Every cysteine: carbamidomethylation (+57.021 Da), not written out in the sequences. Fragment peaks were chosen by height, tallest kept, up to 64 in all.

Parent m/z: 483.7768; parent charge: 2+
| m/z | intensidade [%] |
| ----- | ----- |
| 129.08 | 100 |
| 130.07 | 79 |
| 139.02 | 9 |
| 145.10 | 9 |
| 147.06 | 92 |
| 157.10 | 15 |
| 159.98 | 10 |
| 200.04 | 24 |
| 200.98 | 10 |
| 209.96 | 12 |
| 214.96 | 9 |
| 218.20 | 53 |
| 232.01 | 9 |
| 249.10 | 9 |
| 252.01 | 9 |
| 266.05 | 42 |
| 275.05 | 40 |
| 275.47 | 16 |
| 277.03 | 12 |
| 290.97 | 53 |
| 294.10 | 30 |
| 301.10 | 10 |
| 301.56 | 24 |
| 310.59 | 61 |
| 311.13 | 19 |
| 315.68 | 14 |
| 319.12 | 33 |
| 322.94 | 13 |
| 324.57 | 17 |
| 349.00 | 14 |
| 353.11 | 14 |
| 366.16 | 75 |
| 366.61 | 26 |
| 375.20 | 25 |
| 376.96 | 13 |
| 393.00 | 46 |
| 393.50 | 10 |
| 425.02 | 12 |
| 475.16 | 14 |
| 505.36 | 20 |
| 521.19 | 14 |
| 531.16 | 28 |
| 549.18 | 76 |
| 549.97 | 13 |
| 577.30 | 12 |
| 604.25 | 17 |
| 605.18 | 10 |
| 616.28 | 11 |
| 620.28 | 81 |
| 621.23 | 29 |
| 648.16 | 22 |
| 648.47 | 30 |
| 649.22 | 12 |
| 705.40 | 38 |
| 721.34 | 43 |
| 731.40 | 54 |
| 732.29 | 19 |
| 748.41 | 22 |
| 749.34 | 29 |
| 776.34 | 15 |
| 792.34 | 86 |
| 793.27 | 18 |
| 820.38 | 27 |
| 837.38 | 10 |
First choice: RHGPTVTAK
Reliability: secure
Modified residues: none; Chemical formula: C41H71N15O12; Monoisotopic mass: 965.5407 Da; Precursor error: -1.7 ppm; Share of listed intensity explained: 33%; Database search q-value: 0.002; Residues the ladder does not order: R1-H2, P4-T5
Fragment annotation: [(129.08, "a1+"), (147.06, "y1+"), (549.18, "b5+"), (218.20, "y2+"), (266.05, "a2+"), (275.05, "b5++"), (319.12, "y3+"), (294.10, "b2+"), (749.34, "b7+"), (531.16, "b5-H2O+"), (820.38, "b8+"), (200.04, "y2-H2O+"), (277.03, "b2-NH3+"), (616.28, "y6+"), (301.10, "y3-H2O+")]

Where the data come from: Protease for the digest: trypsin. Peptide fragmentation: HCD. Fragment tolerance: 0.5 m/z.